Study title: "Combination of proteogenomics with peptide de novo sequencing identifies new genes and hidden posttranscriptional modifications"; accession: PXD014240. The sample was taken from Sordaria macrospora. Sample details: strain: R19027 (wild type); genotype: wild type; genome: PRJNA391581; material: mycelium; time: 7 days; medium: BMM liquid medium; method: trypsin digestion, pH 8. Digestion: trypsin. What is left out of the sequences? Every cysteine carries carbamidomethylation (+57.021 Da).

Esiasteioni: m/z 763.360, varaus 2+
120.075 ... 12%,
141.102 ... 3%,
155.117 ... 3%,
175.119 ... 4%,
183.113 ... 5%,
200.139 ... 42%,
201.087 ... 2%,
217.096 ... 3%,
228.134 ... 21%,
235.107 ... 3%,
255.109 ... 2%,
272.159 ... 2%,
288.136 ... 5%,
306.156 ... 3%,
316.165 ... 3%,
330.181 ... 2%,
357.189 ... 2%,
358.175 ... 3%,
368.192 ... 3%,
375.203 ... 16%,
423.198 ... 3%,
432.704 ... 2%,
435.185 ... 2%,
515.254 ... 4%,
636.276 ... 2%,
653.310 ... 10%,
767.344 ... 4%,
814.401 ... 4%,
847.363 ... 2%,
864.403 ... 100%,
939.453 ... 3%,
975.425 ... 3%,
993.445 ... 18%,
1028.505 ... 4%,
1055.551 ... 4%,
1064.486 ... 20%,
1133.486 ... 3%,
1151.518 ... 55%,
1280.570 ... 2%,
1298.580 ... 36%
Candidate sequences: {"NLFSAEPNPSYMR": "99%"}
Formula: C67H100N18O21S
Calculated mass: 1524.7031 Da
Share of listed intensity explained: 86%
Cleavages seen: 9 of 12
From protein: Uncharacterized protein (SMACR_02933, A0A8S8ZYJ9)
Residues: 172-184
Fragment ions:
ion	m/z
y1	175.119
a2	200.139
int(AE)	201.087
int(FS-H2O)	217.096
b2	228.134
int(FS)	235.107
y2	306.156
b3-H2O	357.189
b3-NH3	358.175
b3	375.203
y7++	432.704
int(FSAE)	435.185
b5-H2O	515.254
y5-NH3	636.276
y5	653.310
y6	767.344
y7-NH3	847.363
y7	864.403
y8-H2O	975.425
y8	993.445
y9	1064.486
y10-H2O	1133.486
y10	1151.518
y11-H2O	1280.570
y11	1298.580